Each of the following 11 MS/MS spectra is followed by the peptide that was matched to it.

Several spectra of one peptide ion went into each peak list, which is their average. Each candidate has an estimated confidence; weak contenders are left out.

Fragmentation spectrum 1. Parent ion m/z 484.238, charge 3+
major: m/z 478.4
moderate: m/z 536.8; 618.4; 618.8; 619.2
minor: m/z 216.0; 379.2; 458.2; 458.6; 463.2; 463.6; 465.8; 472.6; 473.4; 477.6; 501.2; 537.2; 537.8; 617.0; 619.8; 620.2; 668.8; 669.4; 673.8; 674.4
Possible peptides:
1. NTYAALSVMHSEK	fairly high, 90%
Ion assignments:
216.0 → b(2)
478.4 → prec-18(3+)
501.2 → y(9)(2+)
536.8 → y(10)(2+)
618.4 → y(11)(2+)
668.8 → y(12)(2+)

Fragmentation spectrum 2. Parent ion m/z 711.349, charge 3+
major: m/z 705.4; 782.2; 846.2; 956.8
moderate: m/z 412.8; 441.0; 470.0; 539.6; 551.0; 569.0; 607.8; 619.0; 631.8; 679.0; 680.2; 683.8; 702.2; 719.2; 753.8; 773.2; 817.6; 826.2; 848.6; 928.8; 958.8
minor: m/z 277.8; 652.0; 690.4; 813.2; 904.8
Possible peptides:
1. GYGYGAGAGTLSMDKGESLGIK	fairly high, 90%
Ion assignments:
441.0 → b(4)
619.0 → y(19)(3+)
705.4 → prec-18(3+)
753.8 → y(15)(2+)
782.2 → y(16)(2+)
846.2 → y(18)(2+)
956.8 → y(20)(2+)

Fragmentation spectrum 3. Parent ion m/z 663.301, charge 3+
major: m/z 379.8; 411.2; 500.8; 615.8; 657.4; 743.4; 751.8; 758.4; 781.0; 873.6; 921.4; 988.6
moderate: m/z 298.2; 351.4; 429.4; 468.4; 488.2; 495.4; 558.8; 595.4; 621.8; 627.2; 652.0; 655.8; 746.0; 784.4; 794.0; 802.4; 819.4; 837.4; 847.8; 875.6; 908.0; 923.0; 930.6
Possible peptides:
1. EWLGPC(cam)SGLDDPYFGFK	fairly high, 90%
Ion assignments:
298.2 → b(2)-18
351.4 → y(3)
379.8 → y(6)(2+)
429.4 → b(3)
468.4 → b(4)-18
500.8 → b(9)(2+)
615.8 → b(11)(2+)
657.4 → prec-18(3+)
743.4 → b(6)
746.0 → b(13)(2+)
751.8 → y(13)(2+)
758.4 → y(6)
802.4 → a(7)
819.4 → b(14)(2+)
847.8 → b(15)(2+)
873.6 → y(7)
921.4 → b(16)(2+)
988.6 → y(8)

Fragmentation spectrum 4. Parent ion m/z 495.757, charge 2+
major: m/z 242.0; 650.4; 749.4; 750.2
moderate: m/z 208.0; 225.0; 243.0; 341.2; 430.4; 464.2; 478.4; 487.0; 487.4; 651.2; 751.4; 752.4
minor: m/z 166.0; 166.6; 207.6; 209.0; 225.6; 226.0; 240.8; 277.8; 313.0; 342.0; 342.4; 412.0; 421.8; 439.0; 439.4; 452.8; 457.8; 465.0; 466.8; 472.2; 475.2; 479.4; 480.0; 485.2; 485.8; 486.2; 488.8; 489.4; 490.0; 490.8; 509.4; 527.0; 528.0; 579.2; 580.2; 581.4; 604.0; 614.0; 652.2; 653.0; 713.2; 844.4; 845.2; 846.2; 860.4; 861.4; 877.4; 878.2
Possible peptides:
1. IQVADWMK	high, 99%
Ion assignments:
225.0 → b(2)-17
242.0 → b(2)
341.2 → b(3)
464.2 → y(3)
487.0 → prec-18(2+)
579.2 → y(4)
650.4 → y(5)
749.4 → y(6)
844.4 → b(7)
860.4 → y(7)-17
877.4 → y(7)

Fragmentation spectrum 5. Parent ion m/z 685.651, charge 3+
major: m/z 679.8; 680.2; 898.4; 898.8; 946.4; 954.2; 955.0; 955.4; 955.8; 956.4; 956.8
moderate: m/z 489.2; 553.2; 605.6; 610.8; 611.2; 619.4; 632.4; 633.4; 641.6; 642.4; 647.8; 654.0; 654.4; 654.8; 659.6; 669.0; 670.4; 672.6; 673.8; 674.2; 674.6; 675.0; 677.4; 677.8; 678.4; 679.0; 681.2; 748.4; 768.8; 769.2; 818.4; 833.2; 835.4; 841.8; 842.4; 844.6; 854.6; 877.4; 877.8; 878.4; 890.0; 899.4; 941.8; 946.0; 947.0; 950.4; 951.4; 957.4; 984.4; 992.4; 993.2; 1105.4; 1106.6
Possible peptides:
1. NPNYDSWDLDSDIM(ox)LIK	fairly high, 90%
Ion assignments:
489.2 → b(4)
553.2 → b(9)(2+)
610.8 → b(10)(2+)
633.4 → y(5)
654.4 → b(11)(2+)
679.8 → prec-18(3+)
748.4 → y(6)
835.4 → y(7)
841.8 → b(14)(2+)
877.4 → b(7)
898.8 → b(15)(2+)
950.4 → y(8)
951.4 → y(8)+i
955.4 → b(16)(2+)
992.4 → b(8)
1105.4 → b(9)

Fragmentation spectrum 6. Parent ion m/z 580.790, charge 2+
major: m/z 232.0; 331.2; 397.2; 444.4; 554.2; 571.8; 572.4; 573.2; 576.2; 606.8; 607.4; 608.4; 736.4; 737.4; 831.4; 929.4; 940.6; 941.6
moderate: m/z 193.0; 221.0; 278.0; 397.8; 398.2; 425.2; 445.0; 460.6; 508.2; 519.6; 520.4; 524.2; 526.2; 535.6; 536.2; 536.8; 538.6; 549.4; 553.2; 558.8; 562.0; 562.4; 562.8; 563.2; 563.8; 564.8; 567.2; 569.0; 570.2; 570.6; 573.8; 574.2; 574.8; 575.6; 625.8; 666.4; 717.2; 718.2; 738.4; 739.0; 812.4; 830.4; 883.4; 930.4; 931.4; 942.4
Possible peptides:
1. GYGFEYIVGR	high, 99%
Ion assignments:
193.0 → a(2)
221.0 → b(2)
232.0 → y(2)
278.0 → b(3)
331.2 → y(3)
397.2 → a(4)
425.2 → b(4)
444.4 → y(4)
536.2 → b(5)-18
554.2 → b(5)
571.8 → prec-18(2+)
607.4 → y(5)
608.4 → y(5)+i
717.2 → b(6)
736.4 → y(6)
737.4 → y(6)+i
812.4 → b(7)-18
830.4 → b(7)
883.4 → y(7)
929.4 → b(8)
930.4 → b(8)+i
940.6 → y(8)
941.6 → y(8)+i

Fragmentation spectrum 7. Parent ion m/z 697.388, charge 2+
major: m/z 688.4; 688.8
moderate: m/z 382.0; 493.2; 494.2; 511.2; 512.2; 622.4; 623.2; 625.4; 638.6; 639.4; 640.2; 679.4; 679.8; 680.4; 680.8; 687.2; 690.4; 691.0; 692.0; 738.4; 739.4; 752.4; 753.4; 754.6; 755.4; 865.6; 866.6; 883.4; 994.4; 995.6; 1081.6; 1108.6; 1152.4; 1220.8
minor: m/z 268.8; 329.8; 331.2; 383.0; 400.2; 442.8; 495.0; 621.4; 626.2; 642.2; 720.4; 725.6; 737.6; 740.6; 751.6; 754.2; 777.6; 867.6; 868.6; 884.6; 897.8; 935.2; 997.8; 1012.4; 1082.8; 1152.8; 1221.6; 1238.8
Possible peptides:
1. QLASELLQELLH	high, 99%
Ion assignments:
400.2 → b(4)
493.2 → y(4)-18
511.2 → y(4) or b(5)-18
621.4 → y(5)-18
625.4 → b(6)-17
639.4 → y(5)
642.2 → b(6)
688.4 → prec-18(2+)
738.4 → b(7)-17
739.4 → b(7)-17+i
752.4 → y(6)
865.6 → y(7)
883.4 → b(8)
884.6 → b(8)+i
995.6 → b(9)-17
1012.4 → b(9)
1081.6 → y(9)
1108.6 → b(10)-17
1152.4 → y(10)
1220.8 → b(11)-18
1238.8 → b(11)

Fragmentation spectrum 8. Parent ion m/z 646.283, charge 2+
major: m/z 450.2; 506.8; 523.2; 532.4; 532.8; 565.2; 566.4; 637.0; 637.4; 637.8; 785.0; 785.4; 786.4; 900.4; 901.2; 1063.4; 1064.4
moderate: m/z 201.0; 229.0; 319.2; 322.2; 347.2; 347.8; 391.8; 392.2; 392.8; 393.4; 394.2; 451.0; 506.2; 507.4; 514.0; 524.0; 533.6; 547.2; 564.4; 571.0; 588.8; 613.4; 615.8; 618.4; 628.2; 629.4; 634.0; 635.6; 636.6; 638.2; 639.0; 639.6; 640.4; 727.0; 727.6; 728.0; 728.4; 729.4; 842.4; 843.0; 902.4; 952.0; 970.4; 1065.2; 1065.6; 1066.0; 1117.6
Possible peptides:
1. DLYDGYDGAFR	high, 99%
Ion assignments:
201.0 → a(2)
229.0 → b(2)
322.2 → y(2)
392.2 → b(3)
450.2 → y(4)
507.4 → b(4)
532.4 → y(9)(2+)
565.2 → y(5)
588.8 → y(10)(2+)
637.0 → prec-18(2+)
728.4 → y(6)
729.4 → y(6)+i
785.4 → y(7)
786.4 → y(7)+i
842.4 → b(7)
900.4 → y(8)
970.4 → b(9)
1063.4 → y(9)
1064.4 → y(9)+i
1117.6 → b(10)

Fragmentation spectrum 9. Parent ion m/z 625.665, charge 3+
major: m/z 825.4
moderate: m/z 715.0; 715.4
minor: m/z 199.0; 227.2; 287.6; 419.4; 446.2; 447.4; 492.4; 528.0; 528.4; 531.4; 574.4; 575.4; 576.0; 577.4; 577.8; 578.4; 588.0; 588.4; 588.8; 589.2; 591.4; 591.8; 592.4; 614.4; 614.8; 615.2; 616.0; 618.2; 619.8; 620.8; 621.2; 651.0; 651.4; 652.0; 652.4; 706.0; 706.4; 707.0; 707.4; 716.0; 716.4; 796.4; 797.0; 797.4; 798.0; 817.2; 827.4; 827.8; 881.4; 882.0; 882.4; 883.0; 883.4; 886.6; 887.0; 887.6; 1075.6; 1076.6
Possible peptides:
1. LLGYQFVAFFDKPSSR	high, 99%
Ion assignments:
227.2 → b(2)
492.4 → y(8)(2+)
574.4 → y(5)
577.4 → y(10)(2+)
619.8 → prec-18(3+)
651.0 → y(11)(2+)
715.0 → y(12)(2+)
796.4 → y(13)(2+)
825.4 → y(14)(2+)
881.4 → y(15)(2+)

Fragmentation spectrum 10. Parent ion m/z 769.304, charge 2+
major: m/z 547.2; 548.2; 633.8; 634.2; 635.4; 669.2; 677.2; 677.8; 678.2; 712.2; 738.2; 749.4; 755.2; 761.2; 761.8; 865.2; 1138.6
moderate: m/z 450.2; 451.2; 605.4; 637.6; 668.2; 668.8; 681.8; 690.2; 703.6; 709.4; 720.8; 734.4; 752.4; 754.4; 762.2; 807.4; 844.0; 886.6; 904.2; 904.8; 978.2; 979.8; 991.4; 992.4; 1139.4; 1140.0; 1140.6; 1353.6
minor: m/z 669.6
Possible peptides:
1. AISQC(cam)NDDSPC(cam)DR	high, 99%
Ion assignments:
450.2 → y(3)
547.2 → y(4)
548.2 → y(4)+i
633.8 → y(10)(2+)
634.2 → y(5)
677.2 → y(11)(2+)
749.4 → y(6)
904.2 → b(8)
978.2 → y(8)
991.4 → b(9)
992.4 → b(9)+i
1138.6 → y(9)
1139.4 → y(9)+i
1353.6 → y(11)

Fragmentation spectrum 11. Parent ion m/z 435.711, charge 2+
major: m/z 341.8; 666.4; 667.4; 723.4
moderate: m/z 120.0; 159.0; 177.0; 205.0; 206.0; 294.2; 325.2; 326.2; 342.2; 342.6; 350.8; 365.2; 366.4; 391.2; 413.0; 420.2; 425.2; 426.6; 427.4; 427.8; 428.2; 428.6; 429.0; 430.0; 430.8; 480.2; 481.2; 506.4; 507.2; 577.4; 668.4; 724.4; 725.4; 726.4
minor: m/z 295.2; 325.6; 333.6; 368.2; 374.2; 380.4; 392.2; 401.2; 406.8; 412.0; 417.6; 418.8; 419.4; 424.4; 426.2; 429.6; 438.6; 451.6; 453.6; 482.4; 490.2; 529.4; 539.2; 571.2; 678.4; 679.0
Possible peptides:
1. FGWDAFK	high, 99%
Ion assignments:
159.0 → imm. W
177.0 → a(2)
205.0 → b(2)
294.2 → y(2)
365.2 → y(3)
391.2 → b(3)
480.2 → y(4)
481.2 → y(4)+i
506.4 → b(4)
577.4 → b(5)
666.4 → y(5)
667.4 → y(5)+i
723.4 → y(6)

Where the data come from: The sample was taken from Danio rerio. Precursors were fragmented using CID. Fragment tolerance: 0.5 m/z.